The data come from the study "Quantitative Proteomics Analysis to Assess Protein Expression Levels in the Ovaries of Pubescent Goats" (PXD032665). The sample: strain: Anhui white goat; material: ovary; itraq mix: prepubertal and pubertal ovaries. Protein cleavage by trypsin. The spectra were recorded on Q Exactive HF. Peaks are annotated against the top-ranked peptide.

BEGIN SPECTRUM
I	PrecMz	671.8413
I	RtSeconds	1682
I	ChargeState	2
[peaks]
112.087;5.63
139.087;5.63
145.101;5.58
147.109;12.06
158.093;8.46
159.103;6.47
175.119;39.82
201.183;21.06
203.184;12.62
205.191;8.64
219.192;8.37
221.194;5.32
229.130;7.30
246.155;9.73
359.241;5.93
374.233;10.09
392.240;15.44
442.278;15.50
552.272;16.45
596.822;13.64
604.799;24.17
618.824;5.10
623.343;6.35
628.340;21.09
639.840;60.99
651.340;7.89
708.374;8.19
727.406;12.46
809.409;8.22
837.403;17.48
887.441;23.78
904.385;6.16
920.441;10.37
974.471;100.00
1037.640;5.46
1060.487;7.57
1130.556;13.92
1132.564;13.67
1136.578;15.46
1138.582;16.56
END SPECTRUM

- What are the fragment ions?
  112.087 immonium R-17 | 158.093 y1-17 | 175.119 y1 | 229.130 y2-17 | 246.155 y2 | 359.241 y3 | 392.240 b1 | 442.278 y4-64 | 552.272 b2 | 623.343 a3 | 628.340 y6-64 | 639.840 precursor-64^2 | 651.340 b3 | 727.406 y7-64 | 809.409 a5 | 837.403 b5 | 887.441 y8-64 | 920.441 b6-64

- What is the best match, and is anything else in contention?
  [+304.2054]-SC[+57.0215]VGEM[+15.9949]LAR [high]

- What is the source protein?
  Steroid 17-alpha-hydroxylase/17,20 lyase (CYP17A1, Q9N0U7), residues 441 to 449 (not unique: other genes encoding it, 2).